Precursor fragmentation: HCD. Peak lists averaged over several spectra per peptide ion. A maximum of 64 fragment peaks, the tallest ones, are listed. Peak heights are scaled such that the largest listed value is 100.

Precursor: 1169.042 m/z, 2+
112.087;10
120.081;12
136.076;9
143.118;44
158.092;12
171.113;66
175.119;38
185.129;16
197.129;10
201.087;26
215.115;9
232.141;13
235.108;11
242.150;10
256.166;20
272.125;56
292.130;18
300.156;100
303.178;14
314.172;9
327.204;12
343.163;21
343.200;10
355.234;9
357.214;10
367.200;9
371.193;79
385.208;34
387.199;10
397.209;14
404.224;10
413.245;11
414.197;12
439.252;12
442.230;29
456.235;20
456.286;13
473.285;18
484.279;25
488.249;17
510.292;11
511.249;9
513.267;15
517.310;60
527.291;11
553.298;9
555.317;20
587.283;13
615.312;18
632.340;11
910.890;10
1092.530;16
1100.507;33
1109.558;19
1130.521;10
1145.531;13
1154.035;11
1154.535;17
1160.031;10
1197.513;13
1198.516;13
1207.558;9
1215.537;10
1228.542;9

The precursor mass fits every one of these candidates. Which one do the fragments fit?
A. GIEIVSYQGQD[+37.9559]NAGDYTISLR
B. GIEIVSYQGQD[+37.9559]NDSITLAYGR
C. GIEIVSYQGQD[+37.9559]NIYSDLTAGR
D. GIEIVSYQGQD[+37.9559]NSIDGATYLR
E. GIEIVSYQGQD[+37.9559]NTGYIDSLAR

Which one? C, GIEIVSYQGQD[+37.9559]NIYSDLTAGR.

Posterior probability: 0.99
Fragment ions:
112.087 Imm-R-NH3
136.076 Imm-Y
143.118 a2
158.092 y1-NH3
171.113 b2
175.119 y1
215.115 y2-NH3
232.141 y2
300.156 b3
303.178 y3
343.200 int. LTAG
387.199 y4-NH3
404.224 y4
413.245 b4
517.310 y5
615.312 y6-NH3
632.340 y6
1092.530 y10-NH3
1109.558 y10
1160.031 parent-H2O++
1228.542 b11